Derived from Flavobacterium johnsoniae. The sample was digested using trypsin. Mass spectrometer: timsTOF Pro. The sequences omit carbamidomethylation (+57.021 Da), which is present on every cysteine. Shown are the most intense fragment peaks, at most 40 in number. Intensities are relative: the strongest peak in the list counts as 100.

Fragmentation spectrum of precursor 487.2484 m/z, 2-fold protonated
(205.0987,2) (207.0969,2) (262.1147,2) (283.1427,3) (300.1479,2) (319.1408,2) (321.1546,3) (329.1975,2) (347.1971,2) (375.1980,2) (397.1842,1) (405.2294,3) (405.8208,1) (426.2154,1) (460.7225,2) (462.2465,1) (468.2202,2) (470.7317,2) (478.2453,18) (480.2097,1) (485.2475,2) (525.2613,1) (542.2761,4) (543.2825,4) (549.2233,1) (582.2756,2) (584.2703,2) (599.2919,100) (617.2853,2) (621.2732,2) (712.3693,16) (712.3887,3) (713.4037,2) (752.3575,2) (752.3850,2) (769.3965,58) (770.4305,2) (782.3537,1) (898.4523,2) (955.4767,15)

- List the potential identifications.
  GFGLGGFYR 99%

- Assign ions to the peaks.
  - b2, 205.0987
- b3, 262.1147
- y5^2, 300.1479
- y2-NH3, 321.1546
- b4, 375.1980
- y3-NH3, 468.2202
- p-H2O^2, 478.2453
- y3, 485.2475
- y4, 542.2761
- y5-NH3, 582.2756
- y5, 599.2919
- y6, 712.3693
- y7-NH3, 752.3850
- y7, 769.3965

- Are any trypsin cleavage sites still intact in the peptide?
  None were missed.

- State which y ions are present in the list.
  y3, y4, y5, y6 and y7.